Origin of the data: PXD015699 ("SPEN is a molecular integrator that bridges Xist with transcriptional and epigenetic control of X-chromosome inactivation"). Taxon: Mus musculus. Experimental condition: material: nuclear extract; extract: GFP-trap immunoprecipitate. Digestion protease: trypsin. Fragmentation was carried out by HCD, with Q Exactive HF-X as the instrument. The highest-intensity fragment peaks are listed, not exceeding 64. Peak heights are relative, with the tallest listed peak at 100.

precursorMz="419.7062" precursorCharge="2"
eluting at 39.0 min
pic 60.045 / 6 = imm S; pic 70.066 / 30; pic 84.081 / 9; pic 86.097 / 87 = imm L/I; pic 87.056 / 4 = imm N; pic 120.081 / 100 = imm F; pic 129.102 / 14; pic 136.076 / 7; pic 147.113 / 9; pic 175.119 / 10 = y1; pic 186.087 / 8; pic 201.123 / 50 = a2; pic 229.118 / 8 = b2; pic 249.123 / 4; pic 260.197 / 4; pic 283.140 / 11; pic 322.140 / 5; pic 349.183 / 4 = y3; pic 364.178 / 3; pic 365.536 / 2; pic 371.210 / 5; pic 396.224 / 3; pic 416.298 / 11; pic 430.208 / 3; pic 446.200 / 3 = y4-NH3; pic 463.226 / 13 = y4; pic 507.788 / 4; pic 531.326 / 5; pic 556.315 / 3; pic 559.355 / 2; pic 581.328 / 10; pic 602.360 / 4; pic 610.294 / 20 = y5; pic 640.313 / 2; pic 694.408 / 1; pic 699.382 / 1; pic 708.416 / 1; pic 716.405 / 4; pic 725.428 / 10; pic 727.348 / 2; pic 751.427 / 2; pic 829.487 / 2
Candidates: {"DLFNSSR": 0.90}
Modifications: none
Formula: C35H55N11O13
Calculated monoisotopic mass: 837.3981 Da
Share of listed intensity explained: 63%
Bond coverage: 4 of 6
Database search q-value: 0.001
From protein: Nucleus accumbens-associated protein 1 (Nacc1, Q7TSZ8)
Protein positions: 57-63
Organism: Mus musculus
Neutral mass: 837.398 Da
Order taken from the database: D1-L2
Likely interfering peptide: FPGQLNADLRK/3 at m/z 420.23, with y1 (147.113) | y3 (416.298) | b4 (430.208) | y4 (531.326) | y5 (602.360) | y6 (716.405) | y7 (829.487)